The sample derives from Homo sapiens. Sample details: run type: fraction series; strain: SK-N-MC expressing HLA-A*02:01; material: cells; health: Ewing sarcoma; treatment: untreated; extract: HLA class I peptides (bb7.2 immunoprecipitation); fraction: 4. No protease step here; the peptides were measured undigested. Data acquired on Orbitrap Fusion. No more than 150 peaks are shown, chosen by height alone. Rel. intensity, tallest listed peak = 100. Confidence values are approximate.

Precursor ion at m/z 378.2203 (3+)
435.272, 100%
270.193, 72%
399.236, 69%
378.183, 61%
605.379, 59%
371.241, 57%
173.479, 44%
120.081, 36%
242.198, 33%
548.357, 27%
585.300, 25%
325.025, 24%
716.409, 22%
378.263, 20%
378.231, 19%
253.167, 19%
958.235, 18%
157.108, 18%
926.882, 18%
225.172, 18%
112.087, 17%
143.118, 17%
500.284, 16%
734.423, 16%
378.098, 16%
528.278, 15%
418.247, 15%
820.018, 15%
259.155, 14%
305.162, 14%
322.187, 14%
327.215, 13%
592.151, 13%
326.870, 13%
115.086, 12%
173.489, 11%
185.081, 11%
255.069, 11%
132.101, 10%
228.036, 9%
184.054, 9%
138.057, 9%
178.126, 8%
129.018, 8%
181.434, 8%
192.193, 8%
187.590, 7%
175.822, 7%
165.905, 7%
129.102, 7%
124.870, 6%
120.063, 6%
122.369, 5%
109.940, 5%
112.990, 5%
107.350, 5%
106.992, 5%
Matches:
  RLEEGIRFL, very strong, 99%
Modified residues: none | Formula: C51H85N15O14 | Monoisotopic mass: 1131.6400 Da | From protein: Zinc finger and BTB domain-containing protein 25 (ZBTB25, P24278) | Location: 94-102 | Organism: Homo sapiens | Neutral mass: 1131.639 Da | Order not fixed by the main ion series: R1-L2, R7-F8
Annotation: 112.087 (imm. R-NH3), 120.081 (imm. F), 132.101 (y1), 242.198 (a2), 253.167 (b2-NH3), 270.193 (b2), 327.215 (internal GIR), 371.241 (a3), 399.236 (b3), 418.247 (y3-NH3), 435.272 (y3), 500.284 (a4), 528.278 (b4), 548.357 (y4), 585.300 (b5), 605.379 (y5), 716.409 (y6-H2O), 734.423 (y6)